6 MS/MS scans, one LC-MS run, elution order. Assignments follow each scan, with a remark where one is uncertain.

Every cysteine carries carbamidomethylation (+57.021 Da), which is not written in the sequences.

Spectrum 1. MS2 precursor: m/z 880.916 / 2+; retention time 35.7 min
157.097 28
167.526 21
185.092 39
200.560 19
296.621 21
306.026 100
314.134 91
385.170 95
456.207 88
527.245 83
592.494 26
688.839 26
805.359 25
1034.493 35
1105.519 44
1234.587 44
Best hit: (+26)-SAEAAAEATKNMEAGAGR
Probability correct: 0.40
Peak annotations:
- b4, 385.170
- b3, 314.134
- b5, 456.207
- b6, 527.245
- y12, 1234.587
- b2, 185.092
- y10, 1034.493
- a2, 157.097
- y14++, 688.839
- y8, 805.359

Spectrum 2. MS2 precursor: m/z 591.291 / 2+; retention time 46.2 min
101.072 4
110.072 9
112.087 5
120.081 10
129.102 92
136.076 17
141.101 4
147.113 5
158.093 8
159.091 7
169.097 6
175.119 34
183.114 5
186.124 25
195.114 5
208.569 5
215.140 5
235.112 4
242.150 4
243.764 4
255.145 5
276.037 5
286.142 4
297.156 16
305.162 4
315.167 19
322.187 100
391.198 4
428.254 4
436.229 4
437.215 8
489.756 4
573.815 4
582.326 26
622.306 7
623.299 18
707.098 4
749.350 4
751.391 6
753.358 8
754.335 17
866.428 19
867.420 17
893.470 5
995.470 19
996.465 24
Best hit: GKELMWN(deam)FR
Probability correct: 0.99
Chemical formula: C54H80N14O14S
Theoretical neutral mass: 1180.5699 Da
Bond coverage: 7 of 8
Peak annotations:
- y2, 322.187
- y1, 175.119
- b2, 186.124
- y7, 996.465
- b3, 315.167
- y4, 623.299
- y5, 754.335
- y6, 867.420
- b3-H2O, 297.156
- immonium F, 120.081
- y3, 437.215
- y1-NH3, 158.093
- immonium W, 159.091
- b2-NH3, 169.097
- immonium R-NH3, 112.087
- b4, 428.254
- y2-NH3, 305.162

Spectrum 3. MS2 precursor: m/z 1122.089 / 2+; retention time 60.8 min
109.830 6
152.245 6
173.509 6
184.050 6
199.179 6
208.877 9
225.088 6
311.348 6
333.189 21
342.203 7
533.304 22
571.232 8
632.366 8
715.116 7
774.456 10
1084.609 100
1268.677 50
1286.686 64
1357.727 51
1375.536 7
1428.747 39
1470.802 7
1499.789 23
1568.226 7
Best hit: LIDAETTAAAW(ox)PNVAAVSITGR
Probability correct: 0.40
Peak annotations:
- y11, 1084.609
- y12, 1286.686
- y13, 1357.727
- y12-H2O, 1268.677
- y14, 1428.747
- y15, 1499.789
- y5, 533.304
- y3, 333.189
- y8, 774.456
- y6, 632.366
- b3, 342.203
- a2, 199.179

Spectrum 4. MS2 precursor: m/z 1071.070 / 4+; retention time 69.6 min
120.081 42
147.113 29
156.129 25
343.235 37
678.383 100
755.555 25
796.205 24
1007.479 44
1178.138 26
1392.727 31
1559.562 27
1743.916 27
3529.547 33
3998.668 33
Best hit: TKSTFLPPLPTSVQNLAHPPEVVLTDFQTLDGSQYNPVK isolated at M+2
Probability correct: 0.55
Peak annotations:
- b6, 678.383
- y9, 1007.479
- immonium F, 120.081
- y3, 343.235
- y1, 147.113
- b22++, 1178.138

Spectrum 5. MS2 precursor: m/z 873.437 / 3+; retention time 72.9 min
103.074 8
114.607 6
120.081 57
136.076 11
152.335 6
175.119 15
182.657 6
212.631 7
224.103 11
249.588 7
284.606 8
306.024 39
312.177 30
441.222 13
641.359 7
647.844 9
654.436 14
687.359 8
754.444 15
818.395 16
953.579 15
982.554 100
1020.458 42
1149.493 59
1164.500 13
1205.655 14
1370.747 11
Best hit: (ac)-ERISLLLDPGSFVESDMFVEHR
Probability correct: 0.40
Peak annotations:
- b8, 982.554
- y9, 1149.493
- immonium F, 120.081
- y8, 1020.458
- y2, 312.177
- y6, 818.395
- y1, 175.119
- b6, 754.444
- b11-H2O, 1205.655
- y3, 441.222
- b12, 1370.747
- y5, 687.359
- b5, 641.359

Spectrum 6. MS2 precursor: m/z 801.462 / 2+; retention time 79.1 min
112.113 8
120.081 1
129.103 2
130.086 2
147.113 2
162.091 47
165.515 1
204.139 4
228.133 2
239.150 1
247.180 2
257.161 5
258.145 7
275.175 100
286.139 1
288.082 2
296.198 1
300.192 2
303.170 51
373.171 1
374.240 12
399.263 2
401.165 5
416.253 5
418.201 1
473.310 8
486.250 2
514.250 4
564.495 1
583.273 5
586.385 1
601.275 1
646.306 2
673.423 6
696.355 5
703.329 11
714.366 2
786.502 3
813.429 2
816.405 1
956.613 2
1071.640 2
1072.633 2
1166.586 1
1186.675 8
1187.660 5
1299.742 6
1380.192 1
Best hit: (+26)-IYIDDGLISLVVQK
Probability correct: 0.85
Theoretical neutral mass: 1600.9076 Da
Bond coverage: 12 of 13
Source protein: Pyruvate kinase PKLR (PKLR, P30613)
Position in protein: 217-230
Taxon: Homo sapiens
Peak annotations:
- y2, 275.175
- b2, 303.170
- y3, 374.240
- b6, 703.329
- y4, 473.310
- y11, 1186.675
- a1, 112.113
- y2-NH3, 258.145
- y6, 673.423
- y12, 1299.742
- b3, 416.253
- y2-H2O, 257.161
- internal IDDG, 401.165
- y7, 786.502
- y9, 956.613
- internal SLV, 300.192
- y10, 1071.640
- y1-H2O, 129.103
- y1, 147.113
- internal VQ, 228.133
- b5, 646.306
- internal DDG, 288.082
- y1-NH3, 130.086
- internal DGL, 286.139
- b7, 816.405
- y5, 586.385

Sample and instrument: Sample source (organism): Homo sapiens. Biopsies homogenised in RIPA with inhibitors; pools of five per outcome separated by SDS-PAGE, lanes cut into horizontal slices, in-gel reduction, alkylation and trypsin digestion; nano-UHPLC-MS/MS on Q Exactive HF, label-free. Recorded for this sample: run type: fraction series; material: kidney cortex biopsy, pooled; fraction: gel slice 12. Proteins were digested with trypsin. Instrument used: Q Exactive HF.